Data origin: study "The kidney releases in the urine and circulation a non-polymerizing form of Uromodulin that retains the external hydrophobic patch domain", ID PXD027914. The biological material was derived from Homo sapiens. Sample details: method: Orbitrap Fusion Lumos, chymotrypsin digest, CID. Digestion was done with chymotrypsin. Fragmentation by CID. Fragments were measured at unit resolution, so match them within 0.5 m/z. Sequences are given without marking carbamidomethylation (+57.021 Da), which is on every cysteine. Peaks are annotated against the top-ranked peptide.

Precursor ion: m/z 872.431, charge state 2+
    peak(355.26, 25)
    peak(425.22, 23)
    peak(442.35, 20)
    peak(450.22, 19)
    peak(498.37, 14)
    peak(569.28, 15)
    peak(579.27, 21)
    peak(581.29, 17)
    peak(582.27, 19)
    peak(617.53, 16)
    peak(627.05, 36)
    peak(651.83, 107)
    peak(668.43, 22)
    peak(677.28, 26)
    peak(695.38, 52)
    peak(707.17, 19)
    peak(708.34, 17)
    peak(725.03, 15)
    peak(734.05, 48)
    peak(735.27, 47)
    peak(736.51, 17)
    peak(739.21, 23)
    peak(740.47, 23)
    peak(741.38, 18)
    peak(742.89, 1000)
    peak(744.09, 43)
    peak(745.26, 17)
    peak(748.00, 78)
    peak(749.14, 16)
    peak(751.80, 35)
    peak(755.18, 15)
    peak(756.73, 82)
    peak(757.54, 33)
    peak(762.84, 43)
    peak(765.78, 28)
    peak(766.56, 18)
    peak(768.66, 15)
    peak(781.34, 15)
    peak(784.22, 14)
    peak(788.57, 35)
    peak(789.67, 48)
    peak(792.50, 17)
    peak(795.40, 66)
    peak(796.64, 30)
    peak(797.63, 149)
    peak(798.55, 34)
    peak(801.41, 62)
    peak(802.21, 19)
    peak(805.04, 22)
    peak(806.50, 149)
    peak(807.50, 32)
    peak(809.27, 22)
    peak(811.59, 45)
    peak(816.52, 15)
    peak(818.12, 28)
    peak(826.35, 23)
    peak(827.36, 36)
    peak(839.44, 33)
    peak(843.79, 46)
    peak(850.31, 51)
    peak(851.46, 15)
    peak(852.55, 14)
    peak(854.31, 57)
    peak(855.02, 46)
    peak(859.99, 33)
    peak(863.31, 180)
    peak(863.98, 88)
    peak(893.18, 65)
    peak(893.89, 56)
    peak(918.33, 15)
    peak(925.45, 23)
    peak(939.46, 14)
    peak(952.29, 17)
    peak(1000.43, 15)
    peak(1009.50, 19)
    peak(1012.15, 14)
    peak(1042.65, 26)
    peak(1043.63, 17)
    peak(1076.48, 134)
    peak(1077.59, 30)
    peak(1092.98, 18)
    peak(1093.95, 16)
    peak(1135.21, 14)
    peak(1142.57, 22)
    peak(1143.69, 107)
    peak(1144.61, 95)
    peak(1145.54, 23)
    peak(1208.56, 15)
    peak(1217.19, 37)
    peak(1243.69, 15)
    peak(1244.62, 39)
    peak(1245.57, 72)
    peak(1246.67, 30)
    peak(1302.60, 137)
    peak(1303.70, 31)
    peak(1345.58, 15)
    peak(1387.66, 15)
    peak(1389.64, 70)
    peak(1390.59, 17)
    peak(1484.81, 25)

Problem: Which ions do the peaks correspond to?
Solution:
b3 355.26
b4-17 425.22
y5 579.27
y12^2 651.83
b6 668.43
y13^2 695.38
y14-18^2 742.89
y14^2 751.80
y8 850.31
y8 iso1 851.46
precursor-18^2 863.31
y10 1076.48
y10 iso1 1077.59
y12 1302.60
y12 iso1 1303.70
y13 1389.64
y13 iso1 1390.59

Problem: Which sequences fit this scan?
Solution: QLLSPEPEDGVEGRAF, probability 0.99

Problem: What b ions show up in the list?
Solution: b3 and b6.

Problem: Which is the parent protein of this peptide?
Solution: Cadherin-16 (CDH16, O75309), residues 376 to 391.